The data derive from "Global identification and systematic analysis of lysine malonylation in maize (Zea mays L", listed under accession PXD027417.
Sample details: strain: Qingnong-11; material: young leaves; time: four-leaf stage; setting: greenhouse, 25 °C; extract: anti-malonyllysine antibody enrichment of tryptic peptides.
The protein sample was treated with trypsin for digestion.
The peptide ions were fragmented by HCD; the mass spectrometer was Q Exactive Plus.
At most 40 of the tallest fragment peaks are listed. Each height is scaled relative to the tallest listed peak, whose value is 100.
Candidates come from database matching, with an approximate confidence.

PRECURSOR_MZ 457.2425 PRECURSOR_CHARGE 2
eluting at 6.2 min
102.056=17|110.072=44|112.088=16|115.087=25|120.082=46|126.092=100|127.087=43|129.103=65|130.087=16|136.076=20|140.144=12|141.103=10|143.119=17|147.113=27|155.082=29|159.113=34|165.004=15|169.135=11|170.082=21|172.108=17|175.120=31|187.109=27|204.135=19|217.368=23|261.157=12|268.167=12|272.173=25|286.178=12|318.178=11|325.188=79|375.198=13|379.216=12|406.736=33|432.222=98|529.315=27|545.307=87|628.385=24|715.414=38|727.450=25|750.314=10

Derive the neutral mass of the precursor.
912.470 Da, where the mass equals 2 times (m/z − 1.00728).

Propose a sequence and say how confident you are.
{"GPK(+86.00)LGGGGGK": "99%"}

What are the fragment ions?
a2 at 127.087; y1-H2O at 129.103; y1-NH3 at 130.087; y1 at 147.113; b2 at 155.082; y2-NH3 at 187.109; y2 at 204.135; y3 at 261.157; y4 at 318.178; y5 at 375.198; y6 at 432.222; y7 at 545.307

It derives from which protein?
60S ribosomal protein L24-2 (ZEAMMB73_Zm00001d033147, A0A1D6KWK2), residues 184 to 193; the same sequence is also encoded elsewhere (other genes: 6).

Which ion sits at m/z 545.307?
Ion y7 is the peak at m/z 545.307: the last 7 residues (LGGGGGK), charge 1+.

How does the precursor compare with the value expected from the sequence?
Taking 457.2405 as the calculated m/z, the error equals +4.3 ppm.

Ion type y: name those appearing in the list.
y1, y2, y3, y4, y5, y6 and y7.